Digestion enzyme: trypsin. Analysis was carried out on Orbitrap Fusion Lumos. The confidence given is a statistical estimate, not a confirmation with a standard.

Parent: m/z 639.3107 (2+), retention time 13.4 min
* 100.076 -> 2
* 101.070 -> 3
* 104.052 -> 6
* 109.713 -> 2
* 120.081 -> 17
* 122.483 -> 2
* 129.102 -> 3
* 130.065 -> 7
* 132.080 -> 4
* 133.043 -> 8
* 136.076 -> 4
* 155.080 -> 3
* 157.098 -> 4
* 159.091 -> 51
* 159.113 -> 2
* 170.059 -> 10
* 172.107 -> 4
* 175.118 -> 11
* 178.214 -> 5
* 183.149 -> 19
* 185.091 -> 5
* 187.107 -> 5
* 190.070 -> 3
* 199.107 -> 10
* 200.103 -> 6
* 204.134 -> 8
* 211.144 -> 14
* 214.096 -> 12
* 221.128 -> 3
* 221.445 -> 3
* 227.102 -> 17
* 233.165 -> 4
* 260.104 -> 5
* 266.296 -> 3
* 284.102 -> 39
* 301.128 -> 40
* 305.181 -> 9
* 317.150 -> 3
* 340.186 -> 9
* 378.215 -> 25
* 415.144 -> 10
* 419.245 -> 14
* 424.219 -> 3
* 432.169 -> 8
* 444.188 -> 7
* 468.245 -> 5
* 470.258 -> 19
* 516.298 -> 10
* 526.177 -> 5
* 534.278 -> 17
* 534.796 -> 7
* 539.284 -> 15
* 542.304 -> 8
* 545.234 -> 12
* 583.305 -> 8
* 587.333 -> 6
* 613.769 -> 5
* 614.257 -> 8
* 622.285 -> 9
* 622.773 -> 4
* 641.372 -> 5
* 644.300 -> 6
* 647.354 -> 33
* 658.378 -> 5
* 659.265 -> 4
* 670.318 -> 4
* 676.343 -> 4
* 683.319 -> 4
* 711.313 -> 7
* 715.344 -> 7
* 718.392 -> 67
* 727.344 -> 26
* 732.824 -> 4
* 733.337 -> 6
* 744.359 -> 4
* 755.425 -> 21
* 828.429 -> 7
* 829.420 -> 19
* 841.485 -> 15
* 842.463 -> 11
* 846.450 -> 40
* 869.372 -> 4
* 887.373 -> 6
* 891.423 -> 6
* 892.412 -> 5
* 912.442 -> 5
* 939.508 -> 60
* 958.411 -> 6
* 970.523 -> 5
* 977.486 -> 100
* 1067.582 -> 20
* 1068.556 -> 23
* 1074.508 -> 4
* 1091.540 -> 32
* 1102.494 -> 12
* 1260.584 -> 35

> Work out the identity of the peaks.
y1+ +R = 175.118, y3+ +MI = 419.245, y4+ +D = 534.278, y5+ +L = 647.354, y6+ +A = 718.392, y7+ +Q = 846.450, y8+ +M = 977.486, y9+ +N = 1091.540, b2+ +WN = 301.128, b3+ +M = 432.169, b6+ +QAL = 744.359, y7-H2O+ = 828.429, y7-NH3+ = 829.420, y9-NH3+ = 1074.508, b2-NH3+ = 284.102, b3-NH3+ = 415.144, internal-QA-CO = 172.107, internal-QA = 200.103, internal-MQ = 260.104, imm. Q = 101.070, imm. M = 104.052, imm. W = 159.091

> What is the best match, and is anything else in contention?
WNMQALDMIR
Certainty: secure, 99%

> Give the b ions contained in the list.
b2, b3 and b6.